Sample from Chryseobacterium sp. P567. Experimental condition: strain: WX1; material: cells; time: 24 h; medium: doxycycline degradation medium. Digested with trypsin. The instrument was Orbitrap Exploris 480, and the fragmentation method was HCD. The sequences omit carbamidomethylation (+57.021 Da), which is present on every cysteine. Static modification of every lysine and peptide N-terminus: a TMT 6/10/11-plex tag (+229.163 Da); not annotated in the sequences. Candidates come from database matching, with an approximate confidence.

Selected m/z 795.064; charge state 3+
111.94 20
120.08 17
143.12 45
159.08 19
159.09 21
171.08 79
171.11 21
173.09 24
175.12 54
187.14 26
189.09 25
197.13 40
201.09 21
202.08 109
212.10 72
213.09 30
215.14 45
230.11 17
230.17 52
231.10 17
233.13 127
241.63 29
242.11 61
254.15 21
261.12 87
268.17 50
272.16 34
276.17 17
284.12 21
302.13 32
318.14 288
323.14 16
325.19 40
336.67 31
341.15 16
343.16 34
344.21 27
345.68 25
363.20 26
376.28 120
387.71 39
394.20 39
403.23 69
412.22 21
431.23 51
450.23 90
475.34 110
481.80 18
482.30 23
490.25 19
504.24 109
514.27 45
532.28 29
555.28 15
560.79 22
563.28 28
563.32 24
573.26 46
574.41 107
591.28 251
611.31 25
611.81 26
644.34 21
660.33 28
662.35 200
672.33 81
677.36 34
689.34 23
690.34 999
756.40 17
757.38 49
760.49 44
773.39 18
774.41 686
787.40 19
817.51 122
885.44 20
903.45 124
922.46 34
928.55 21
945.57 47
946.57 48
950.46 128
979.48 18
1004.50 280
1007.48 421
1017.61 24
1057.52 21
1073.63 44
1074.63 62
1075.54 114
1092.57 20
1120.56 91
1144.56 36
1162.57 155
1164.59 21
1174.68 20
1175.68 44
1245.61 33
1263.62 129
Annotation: 143.12 = internal GI-CO; 159.08 = internal SA; 171.08 = internal TS-H2O; 171.11 = internal GI; 173.09 = internal AT; 175.12 = y1; 187.14 = internal IT-CO; 189.09 = internal TS; 197.13 = internal VP; 212.10 = internal PN; 213.09 = internal TE-H2O; 215.14 = internal IT; 230.17 = cleaved tag; 231.10 = internal TE; 233.13 = internal PY-CO; 254.15 = internal GIT-H2O; 261.12 = internal PY; 272.16 = internal GIT; 276.17 = y2; 284.12 = internal ATE-H2O; 302.13 = internal ATE; 318.14 = internal PYG; 323.14 = internal EPN-H2O; 325.19 = internal PNI; 341.15 = internal EPN; 344.21 = b1; 363.20 = y3; 387.71 = y7²⁺; 412.22 = internal PNIS; 431.23 = internal PYGI; 450.23 = y4; 504.24 = b2; 532.28 = internal PYGIT; 563.28 = a3; 563.32 = y5; 573.26 = b3-H2O; 591.28 = b3; 660.33 = y6-NH3; 662.35 = a4; 672.33 = b4-H2O; 677.36 = y6; 690.34 = b4; 756.40 = y7-H2O; 757.38 = y7-NH3; 774.41 = y7; 787.40 = b5; 885.44 = y8-H2O; 903.45 = y8; 922.46 = a6; 950.46 = b6; 1004.50 = y9; 1007.48 = b7; 1075.54 = y10; 1092.57 = a8; 1120.56 = b8; 1144.56 = y11-H2O; 1162.57 = y11; 1245.61 = y12-H2O; 1263.62 = y12
Interpretation: NCSVPYGITSATEPNISSTR 99%
Modifications: only the fixed ones
Elemental formula: C97[13C]4H164N27[15N]O36S
Intensity explained: 77%
Bond coverage: 19 of 19
Observed mass: 2382.170 Da
Residues whose order the peaks leave open: none